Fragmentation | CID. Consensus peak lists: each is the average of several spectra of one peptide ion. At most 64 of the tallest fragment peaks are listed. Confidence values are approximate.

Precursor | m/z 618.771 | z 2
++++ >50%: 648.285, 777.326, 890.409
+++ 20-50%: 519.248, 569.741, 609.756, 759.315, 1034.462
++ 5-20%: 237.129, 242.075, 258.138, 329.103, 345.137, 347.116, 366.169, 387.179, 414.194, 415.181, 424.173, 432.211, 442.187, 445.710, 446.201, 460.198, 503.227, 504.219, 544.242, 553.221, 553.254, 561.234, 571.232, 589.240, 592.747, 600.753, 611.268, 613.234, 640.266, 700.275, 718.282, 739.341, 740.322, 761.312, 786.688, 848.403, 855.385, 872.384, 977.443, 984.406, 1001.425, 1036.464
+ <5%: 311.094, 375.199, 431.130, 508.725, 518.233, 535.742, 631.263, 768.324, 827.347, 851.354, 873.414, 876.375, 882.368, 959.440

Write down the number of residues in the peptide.
12 residues long.

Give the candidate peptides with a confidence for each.
SDGSLEESGEAR
Est. probability: 0.99

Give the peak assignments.
mz,ion
777.326,y7
648.285,y6
890.409,y8
519.248,y5
609.756,precursor-H2O++
1034.462,y10
759.315,y7-H2O
977.443,y9
432.211,y4
347.116,b4
589.240,b6
571.232,b6-H2O
329.103,b4-H2O
442.187,b5-H2O
718.282,b7
460.198,b5
242.075,b3-H2O
445.710,y8++
345.137,int(SGEA)
700.275,b7-H2O
415.181,y4-NH3
258.138,int(GSL)
387.179,int(GSLE)
375.199,y3
631.263,y6-NH3
508.725,y10-H2O++
959.440,y9-H2O

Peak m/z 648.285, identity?
m/z 648.285 is identified as y6, representing the last 6 residues (ESGEAR), charge 1+.

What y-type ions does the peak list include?
y3, y4, y5, y6, y7, y8, y9 and y10.